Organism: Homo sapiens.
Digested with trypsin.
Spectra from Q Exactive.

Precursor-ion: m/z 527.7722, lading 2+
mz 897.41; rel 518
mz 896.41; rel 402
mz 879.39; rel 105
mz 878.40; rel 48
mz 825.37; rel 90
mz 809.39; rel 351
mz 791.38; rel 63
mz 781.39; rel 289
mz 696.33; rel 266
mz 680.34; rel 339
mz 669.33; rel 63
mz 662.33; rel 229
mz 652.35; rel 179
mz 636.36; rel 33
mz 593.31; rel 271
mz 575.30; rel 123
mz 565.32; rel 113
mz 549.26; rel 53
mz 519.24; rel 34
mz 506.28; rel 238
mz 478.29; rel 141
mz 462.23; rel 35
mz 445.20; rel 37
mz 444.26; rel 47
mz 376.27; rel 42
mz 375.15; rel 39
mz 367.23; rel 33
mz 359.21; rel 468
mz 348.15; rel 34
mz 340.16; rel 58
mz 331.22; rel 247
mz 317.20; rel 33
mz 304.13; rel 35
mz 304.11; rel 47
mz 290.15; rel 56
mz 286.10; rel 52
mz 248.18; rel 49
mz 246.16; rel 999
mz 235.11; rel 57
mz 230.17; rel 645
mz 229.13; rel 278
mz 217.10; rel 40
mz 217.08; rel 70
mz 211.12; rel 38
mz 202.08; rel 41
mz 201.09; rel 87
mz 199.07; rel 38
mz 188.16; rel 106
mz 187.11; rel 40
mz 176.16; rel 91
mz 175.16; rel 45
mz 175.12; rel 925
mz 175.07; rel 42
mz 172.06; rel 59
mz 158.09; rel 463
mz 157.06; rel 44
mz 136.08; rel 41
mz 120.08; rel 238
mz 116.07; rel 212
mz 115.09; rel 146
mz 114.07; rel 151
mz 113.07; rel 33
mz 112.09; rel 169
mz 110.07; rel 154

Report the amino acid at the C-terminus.
Residue: arginine (R).

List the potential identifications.
1) [TMT6plex]-EFSSEAR, firm

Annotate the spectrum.
immonium R-NH3 112.09
immonium F 120.08
SS-H2O internal 157.06
y(1)-NH3 158.09
SS internal 175.07
y(1) 175.12
SE-H2O internal 199.07
EA internal 201.09
SE internal 217.08
FS-H2O internal 217.10
y(2)-NH3 229.13
whole tag 230.17
FS internal 235.11
y(2) 246.16
SSE-H2O internal 286.10
SSE internal 304.11
a(1) 331.22
b(1) 359.21
SSEA internal 375.15
y(4)-NH3 445.20
y(4) 462.23
a(2) 478.29
b(2) 506.28
y(5) 549.26
a(3) 565.32
b(3)-H2O 575.30
b(3) 593.31
a(4) 652.35
b(4)-H2O 662.33
b(4) 680.34
y(6) 696.33
a(5) 781.39
b(5)-H2O 791.38
b(5) 809.39

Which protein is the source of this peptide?
Heat shock protein 75 kDa, mitochondrial (TRAP1, Q12931), residues 263 to 269.

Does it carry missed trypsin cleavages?
No.

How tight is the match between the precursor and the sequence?
Calculated m/z 527.7720 implies an error of +0.4 ppm.

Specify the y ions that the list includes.
y1, y2, y4, y5 and y6.